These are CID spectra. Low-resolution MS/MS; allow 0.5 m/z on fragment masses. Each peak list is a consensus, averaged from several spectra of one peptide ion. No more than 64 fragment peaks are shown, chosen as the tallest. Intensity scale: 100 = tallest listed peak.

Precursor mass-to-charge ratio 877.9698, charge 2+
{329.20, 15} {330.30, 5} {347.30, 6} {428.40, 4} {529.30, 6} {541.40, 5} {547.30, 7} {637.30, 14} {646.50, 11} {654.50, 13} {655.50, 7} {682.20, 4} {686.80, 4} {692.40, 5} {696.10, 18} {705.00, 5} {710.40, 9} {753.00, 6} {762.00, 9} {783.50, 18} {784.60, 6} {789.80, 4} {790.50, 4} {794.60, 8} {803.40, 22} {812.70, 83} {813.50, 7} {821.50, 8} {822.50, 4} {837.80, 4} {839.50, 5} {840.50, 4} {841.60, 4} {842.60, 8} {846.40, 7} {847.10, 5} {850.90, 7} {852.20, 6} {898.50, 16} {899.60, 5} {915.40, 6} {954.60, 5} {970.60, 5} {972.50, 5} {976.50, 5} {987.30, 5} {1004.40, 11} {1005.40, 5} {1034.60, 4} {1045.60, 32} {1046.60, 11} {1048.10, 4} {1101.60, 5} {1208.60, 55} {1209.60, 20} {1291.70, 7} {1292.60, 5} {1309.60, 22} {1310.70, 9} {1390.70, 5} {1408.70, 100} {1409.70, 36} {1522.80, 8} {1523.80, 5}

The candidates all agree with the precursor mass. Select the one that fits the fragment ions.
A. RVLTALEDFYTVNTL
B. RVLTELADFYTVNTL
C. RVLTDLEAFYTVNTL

Select A (RVLTALEDFYTVNTL).

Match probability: 99%
Interpreted peaks: 329.20 [y3-18], 347.30 [y3], 529.30 [y5-18], 541.40 [b5], 547.30 [y5], 637.30 [b6-17], 646.50 [b11-18(2+)], 654.50 [b6], 655.50 [b6+i], 692.40 [y6-18], 710.40 [y6], 762.00 [b13(2+)], 783.50 [b7], 784.60 [b7+i], 803.40 [b14-18(2+)], 812.70 [b14(2+)], 839.50 [y7-18], 898.50 [b8], 899.60 [b8+i], 954.60 [y8-18], 972.50 [y8], 1045.60 [b9], 1046.60 [b9+i], 1101.60 [y9], 1208.60 [b10], 1209.60 [b10+i], 1291.70 [b11-18], 1309.60 [b11], 1310.70 [b11+i], 1390.70 [b12-18], 1408.70 [b12], 1409.70 [b12+i], 1522.80 [b13], 1523.80 [b13+i]